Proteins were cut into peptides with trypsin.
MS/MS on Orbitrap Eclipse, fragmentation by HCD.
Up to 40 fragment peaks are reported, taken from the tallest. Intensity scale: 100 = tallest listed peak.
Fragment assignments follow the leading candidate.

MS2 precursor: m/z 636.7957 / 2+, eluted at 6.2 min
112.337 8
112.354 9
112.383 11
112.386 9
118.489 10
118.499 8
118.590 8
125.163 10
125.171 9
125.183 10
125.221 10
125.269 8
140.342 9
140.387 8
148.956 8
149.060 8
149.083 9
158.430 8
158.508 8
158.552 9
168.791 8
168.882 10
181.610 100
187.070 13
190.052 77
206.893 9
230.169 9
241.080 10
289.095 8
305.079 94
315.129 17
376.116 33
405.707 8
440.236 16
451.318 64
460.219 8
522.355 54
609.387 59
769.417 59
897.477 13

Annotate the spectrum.
- y1, 451.318
- y2, 522.355
- y3, 609.387
- y4, 769.417
- y5, 897.477
- b1, 190.052
- b2, 305.079
- b3, 376.116
- y5-18(2+), 440.236
- b2-64, 241.080
- DA internal, 187.070
- QC[Carbamidomethyl] internal, 289.095
- DAQ internal, 315.129

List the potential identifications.
[Acetyl]-M[Oxidation]DAQC[Carbamidomethyl]SAK[TMTpro]
How sure: 0.99

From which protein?
Choline-phosphate cytidylyltransferase A (PCYT1A, P49585), residues 1 to 8.

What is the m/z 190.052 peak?
For m/z 190.052, the assignment is b1: the first residue (M), charge 1+.

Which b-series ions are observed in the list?
b1, b2 and b3.

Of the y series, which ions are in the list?
y1, y2, y3, y4 and y5.